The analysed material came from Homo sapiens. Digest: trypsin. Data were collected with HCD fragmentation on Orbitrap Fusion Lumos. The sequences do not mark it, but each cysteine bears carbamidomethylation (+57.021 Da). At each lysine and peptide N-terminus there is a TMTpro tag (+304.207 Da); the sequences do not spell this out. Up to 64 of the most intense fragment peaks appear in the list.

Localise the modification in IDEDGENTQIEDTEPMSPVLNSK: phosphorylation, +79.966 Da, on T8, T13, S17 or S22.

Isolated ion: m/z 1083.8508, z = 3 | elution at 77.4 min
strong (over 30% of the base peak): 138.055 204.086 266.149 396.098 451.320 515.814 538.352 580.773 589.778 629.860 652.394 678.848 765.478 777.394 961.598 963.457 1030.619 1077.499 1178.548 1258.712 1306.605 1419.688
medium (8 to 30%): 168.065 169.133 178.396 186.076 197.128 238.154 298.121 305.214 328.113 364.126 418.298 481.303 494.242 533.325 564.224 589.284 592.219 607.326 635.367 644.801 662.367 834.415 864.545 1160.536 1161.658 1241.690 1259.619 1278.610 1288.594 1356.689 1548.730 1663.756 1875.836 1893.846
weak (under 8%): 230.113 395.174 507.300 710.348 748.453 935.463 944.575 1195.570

Ion evidence (y9^2 at 678.848, y9 at 1356.689 and b14 at 1893.846) fits S17, not T13. y3 at 652.394, y4 at 765.478 and y6 at 961.598 will fit S17 but will not fit S22. y9^2 at 678.848, b9 at 1306.605 and b10 at 1419.688: consistent with S17, not with T8. The location is S17: IDEDGENTQIEDTEPMS[+79.9663]PVLNSK.

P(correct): 99%
Identified fragments: 169.133 is int(PV-28), 197.128 is int(PV), 230.113 is int(TQ), 305.214 is tag ion, 364.126 is int(S[+79.9663]PV), 396.098 is int(PMS[+79.9663]), 418.298 is b1, 451.320 is y1, 481.303 is y6^2, 515.814 is y7-98^2, 533.325 is b2, 538.352 is y2, 592.219 is int(PMS[+79.9663]PV), 629.860 is y9-98^2, 635.367 is y3-17, 652.394 is y3, 662.367 is b3, 678.848 is y9^2, 748.453 is y4-17, 765.478 is y4, 777.394 is b4, 834.415 is b5, 864.545 is y5, 935.463 is a6, 944.575 is y6-17, 961.598 is y6, 963.457 is b6, 1030.619 is y7-98, 1077.499 is b7, 1160.536 is b8-18, 1161.658 is y8-98, 1178.548 is b8, 1258.712 is y9-98, 1278.610 is a9, 1288.594 is b9-18, 1306.605 is b9, 1356.689 is y9, 1419.688 is b10, 1548.730 is b11, 1663.756 is b12, 1875.836 is b14-18, 1893.846 is b14